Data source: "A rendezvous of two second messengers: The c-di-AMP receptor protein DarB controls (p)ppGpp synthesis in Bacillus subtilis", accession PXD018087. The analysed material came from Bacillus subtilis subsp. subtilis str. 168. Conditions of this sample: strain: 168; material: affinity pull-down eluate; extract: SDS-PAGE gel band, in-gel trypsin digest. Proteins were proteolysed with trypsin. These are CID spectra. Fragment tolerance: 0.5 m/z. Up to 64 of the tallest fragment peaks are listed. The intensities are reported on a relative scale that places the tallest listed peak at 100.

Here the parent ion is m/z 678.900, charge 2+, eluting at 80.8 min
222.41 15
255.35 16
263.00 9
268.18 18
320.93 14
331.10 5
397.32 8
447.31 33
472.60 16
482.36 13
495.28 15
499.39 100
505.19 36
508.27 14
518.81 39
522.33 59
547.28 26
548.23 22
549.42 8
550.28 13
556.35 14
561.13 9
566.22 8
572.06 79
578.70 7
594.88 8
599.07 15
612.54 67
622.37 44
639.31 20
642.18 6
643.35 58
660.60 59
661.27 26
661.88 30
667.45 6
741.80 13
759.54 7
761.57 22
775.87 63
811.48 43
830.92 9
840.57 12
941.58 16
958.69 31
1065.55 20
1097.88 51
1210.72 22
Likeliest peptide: ITALQAM[Oxidation]LPAALK (99%)
PTMs: oxidation on M7
Chemical formula: C61H109N15O17S
Calculated monoisotopic mass: 1355.7847 Da
Intensity explained: 33%
Protein match: Replication restart protein PriA (priA, P94461)
Residues: 97-109
Species: Bacillus subtilis
Residues whose order the peaks leave open: A3-L4, Q5-A6, P9-L12
Assigned peaks:
499.39 y5
572.06 y11++
612.54 y6
622.37 y12++
958.69 y9
1210.72 b12
268.18 b3-H2O
941.58 y9-NH3
482.36 y5-NH3
840.57 b8-H2O
759.54 y7